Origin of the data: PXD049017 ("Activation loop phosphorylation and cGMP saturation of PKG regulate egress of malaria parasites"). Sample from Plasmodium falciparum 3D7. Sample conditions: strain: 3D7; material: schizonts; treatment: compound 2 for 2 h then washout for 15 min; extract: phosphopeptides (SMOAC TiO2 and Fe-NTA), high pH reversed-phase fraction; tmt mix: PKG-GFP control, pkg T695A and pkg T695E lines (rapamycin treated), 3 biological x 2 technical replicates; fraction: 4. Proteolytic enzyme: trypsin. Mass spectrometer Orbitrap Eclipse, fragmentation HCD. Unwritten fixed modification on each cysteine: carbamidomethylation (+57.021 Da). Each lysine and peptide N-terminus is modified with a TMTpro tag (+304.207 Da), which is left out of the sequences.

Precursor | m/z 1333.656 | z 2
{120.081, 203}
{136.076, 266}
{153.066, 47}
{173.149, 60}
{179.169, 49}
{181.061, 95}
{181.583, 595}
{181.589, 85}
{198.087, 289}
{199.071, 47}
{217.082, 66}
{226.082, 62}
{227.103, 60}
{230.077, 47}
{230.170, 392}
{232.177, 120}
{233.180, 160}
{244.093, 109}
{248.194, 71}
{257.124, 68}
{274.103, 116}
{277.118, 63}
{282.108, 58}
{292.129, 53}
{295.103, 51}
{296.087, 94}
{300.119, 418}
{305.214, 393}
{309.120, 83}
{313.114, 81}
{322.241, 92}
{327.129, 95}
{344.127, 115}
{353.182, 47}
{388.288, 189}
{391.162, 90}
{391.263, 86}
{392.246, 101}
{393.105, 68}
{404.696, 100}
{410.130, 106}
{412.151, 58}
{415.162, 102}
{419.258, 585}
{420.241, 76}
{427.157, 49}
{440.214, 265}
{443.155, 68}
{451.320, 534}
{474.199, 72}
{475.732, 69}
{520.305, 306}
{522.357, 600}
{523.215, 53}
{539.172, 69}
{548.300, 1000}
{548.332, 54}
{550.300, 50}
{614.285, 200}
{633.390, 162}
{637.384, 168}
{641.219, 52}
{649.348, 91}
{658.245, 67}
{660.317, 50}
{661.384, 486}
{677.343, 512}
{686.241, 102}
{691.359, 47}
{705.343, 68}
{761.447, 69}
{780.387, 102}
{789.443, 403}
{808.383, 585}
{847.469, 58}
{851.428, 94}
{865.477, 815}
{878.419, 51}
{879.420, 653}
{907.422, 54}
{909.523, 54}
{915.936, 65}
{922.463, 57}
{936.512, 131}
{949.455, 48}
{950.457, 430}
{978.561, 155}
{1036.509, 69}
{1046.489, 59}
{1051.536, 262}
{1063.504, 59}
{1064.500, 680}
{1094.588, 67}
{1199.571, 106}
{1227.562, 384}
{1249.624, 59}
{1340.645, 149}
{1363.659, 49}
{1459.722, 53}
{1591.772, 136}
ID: NEIQFDQS[+79.9663]NIDIPMDAK
Estimated confidence: high, 99%
Formula: C100[13C]14H183N24[15N]4O40PS; Theoretical neutral mass: 2665.2956 Da; Share of listed intensity explained: 42%; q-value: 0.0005; Protein match: Uncharacterized protein (PF3D7_1019100, Q8IJL1); Location: 510-526; Organism: Plasmodium falciparum
Peak assignments:
451.320 → y1
522.357 → y2
637.384 → y3
865.477 → y5
978.561 → y6
808.383 → y11++
419.258 → b1
548.300 → b2
661.384 → b3
789.443 → b4
936.512 → b5
1051.536 → b6
847.469 → y5-H2O
391.263 → a1
520.305 → a2
633.390 → a3
761.447 → a4
344.127 → PMD internal
391.162 → QFD internal
415.162 → PMDA internal
120.081 → imm(F)
305.214 → whole tag